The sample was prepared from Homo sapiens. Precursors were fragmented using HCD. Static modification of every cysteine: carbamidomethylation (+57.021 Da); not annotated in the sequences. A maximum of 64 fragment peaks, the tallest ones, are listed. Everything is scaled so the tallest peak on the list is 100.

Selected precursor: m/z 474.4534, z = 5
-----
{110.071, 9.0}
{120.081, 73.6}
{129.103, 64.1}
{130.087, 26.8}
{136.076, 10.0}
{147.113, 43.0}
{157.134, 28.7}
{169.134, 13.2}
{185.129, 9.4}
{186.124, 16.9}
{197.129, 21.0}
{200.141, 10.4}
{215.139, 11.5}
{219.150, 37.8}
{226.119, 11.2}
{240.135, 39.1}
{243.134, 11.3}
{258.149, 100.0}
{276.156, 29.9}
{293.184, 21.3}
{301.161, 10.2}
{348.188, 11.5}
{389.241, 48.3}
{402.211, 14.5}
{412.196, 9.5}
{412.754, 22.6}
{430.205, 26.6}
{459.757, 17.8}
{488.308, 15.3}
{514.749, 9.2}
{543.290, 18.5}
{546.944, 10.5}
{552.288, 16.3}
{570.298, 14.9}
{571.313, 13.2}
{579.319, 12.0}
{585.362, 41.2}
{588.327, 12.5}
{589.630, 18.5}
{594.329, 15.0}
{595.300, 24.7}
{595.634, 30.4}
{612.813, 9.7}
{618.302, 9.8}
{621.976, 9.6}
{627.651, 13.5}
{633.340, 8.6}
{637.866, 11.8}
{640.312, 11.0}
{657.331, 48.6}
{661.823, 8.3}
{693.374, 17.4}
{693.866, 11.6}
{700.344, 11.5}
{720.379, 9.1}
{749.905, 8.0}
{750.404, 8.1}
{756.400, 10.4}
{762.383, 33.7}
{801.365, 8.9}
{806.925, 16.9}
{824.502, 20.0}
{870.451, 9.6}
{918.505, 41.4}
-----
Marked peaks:
y1 +K: 147.11
y2 +E: 276.16
y3 +I: 389.24
y4 +V: 488.31
y5 +P: 585.36
y5++: 293.18
y12++: 749.91
y13++ +N: 806.93
y14+++ +V: 571.31
b3 +SGR: 301.16
b4 +E: 430.21
b5 +L: 543.29
b6 +N: 657.33
b7 +V: 756.40
b8 +N: 870.45
b12++: 720.38
b14+++ +TN: 552.29
b15+++ +E: 595.30
b16+++ +P: 627.65
y1-H2O: 129.10
y1-NH3: 130.09
b4-H2O: 412.20
b13-NH3++: 762.38
a4: 402.21
int. PV-CO: 169.13
int. PV: 197.13
int. EL-CO: 215.14
int. EL: 243.13
imm. H: 110.07
imm. Y: 136.08
b15+++ iso1: 595.63
y12++ iso1: 750.40
Best candidate: SGRELNVNIYRHTNEPVIEK
Certainty: firm, 99%
Calculated monoisotopic mass: 2367.2295 Da | Error: +0.5 ppm | Intensity explained: 51% | Cleavages seen: 13 of 19 | Source protein: 5-hydroxytryptamine receptor 2C (HTR2C, P28335) | Location: 407-426 | Residues the ladder does not order: S1-R3, I9-H12, T13-N14